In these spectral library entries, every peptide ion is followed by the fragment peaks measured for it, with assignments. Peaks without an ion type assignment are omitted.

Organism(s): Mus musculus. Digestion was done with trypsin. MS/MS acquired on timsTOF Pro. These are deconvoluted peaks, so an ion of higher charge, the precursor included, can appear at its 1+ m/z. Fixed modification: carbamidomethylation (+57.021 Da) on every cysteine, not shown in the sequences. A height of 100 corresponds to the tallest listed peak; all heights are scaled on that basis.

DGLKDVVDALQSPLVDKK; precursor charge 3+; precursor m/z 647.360
    244.128;2 int KD
    275.206;5 y2
    300.155;2 int DAL
    343.196;2 int KDV
    350.224;2 y6(2+)
    390.236;20 y3
    393.737;7 y7(2+)
    448.763;7 y8-18(2+)
    449.254;10 y8-17(2+)
    489.299;19 y4
    511.243;5 b5-18
    529.259;17 b5
    549.833;6 y10(2+)
    602.387;7 y5
    628.329;42 b6
    699.441;74 y6
    727.397;24 b7
    786.472;100 y7
    825.392;6 b8-17
    842.427;89 b8
    895.446;7 b9-18
    896.515;6 y8-18
    897.506;41 y8-17
    913.462;87 b9
    914.533;64 y8
    1027.614;7 y9
    1154.604;4 b11
    1196.651;2 y11-17
    1213.676;3 y11
    1241.641;7 b12
    1312.760;3 y12
    1654.944;21 y15
    1940.073;69 parent
Conf.: confident

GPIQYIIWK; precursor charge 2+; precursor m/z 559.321
    268.168;19 b3
    339.200;15 int PIQ
    446.269;41 y3
    655.345;27 b6-17
    722.418;61 y5
    850.480;100 y6
    946.524;5 y7-17
    963.565;52 y7
Conf.: fairly confident